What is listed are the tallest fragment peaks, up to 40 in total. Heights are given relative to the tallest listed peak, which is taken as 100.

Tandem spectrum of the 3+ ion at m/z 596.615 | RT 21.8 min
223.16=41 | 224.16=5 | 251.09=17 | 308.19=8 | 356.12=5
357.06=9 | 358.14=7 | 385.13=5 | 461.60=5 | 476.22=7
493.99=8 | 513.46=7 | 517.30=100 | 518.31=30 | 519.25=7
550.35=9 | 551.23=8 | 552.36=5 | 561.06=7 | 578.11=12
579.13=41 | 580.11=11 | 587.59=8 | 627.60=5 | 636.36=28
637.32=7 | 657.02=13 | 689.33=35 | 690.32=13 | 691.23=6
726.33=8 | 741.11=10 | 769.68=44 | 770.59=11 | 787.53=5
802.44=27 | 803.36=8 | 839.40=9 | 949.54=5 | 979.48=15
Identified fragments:
517.30  y4+
689.33  y6+
802.44  y7+
949.54  y8+
726.33  b6+
839.40  b7+
493.99  b8++
550.35  b9++
579.13  b10++
636.36  b11++
518.31  y4+ iso1
690.32  y6+ iso1
803.36  y7+ iso1
Candidate sequences:
- N[+0.9840]SKHEELM[+15.9949]LGDPC[+57.0215]LK (medium)

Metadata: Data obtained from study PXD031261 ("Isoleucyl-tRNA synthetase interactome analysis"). Sample organism: Homo sapiens. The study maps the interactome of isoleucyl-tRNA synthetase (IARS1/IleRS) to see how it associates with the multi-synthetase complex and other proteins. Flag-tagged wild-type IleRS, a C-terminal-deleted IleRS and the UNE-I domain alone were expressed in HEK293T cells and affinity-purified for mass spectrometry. Conditions of this sample: strain: HEK293T; material: cells (anti-Flag affinity purification eluate); treatment: bait: Flag-tagged IARS1 construct; extract: anti-Flag immunoprecipitation, in-gel trypsin digest. Digestion of the proteins employed trypsin. The mass spectrometer used for acquisition was Orbitrap Fusion Lumos. The fragment scans are low resolution (about ±0.5 m/z).